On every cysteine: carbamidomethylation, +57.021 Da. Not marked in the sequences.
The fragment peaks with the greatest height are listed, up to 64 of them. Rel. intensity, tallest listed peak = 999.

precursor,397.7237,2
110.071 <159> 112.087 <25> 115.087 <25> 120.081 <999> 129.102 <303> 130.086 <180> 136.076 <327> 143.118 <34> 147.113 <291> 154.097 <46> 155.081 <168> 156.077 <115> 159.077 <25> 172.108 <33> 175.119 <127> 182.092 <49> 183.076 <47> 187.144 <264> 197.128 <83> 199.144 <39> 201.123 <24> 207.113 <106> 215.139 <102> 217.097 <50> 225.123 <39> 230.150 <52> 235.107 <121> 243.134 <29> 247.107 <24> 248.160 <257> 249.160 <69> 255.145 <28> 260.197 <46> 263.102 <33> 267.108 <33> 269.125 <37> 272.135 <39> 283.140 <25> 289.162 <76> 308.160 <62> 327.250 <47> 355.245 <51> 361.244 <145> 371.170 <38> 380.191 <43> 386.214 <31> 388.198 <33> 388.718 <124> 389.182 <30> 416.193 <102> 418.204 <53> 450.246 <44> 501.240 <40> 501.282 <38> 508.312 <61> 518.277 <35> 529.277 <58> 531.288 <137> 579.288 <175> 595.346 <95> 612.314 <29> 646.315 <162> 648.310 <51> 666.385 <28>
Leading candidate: QASFLTK 99%
PTMs: none
Formula: C36H59N9O11
Calculated mass: 793.4334 Da
Share of listed intensity explained: 58%
Bond coverage: 6 of 6
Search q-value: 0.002
Protein: Ras-related protein Rab-21 (RAB21, Q17R06)
Species: Bos taurus
Stretches of unproven order: none
What each peak is:
120.081: Imm-F
129.102: y1-H2O
130.086: y1-NH3
147.113: y1
159.077: internal AS
172.108: a2
182.092: b2-H2O
183.076: b2-NH3
187.144: internal LT-CO
197.128: internal LT-H2O
207.113: internal SF-CO
215.139: internal LT
217.097: internal SF-H2O
230.150: y2-H2O
235.107: internal SF
248.160: y2
269.125: b3-H2O
361.244: y3
388.718: parent-H2O 2+
416.193: b4-H2O
508.312: y4
529.277: b5-H2O
595.346: y5
666.385: y6

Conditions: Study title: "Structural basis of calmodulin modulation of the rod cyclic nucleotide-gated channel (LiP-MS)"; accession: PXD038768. The sample is from Bos taurus. Protease: trypsin. How were the spectra acquired? On Orbitrap Exploris 480, using HCD.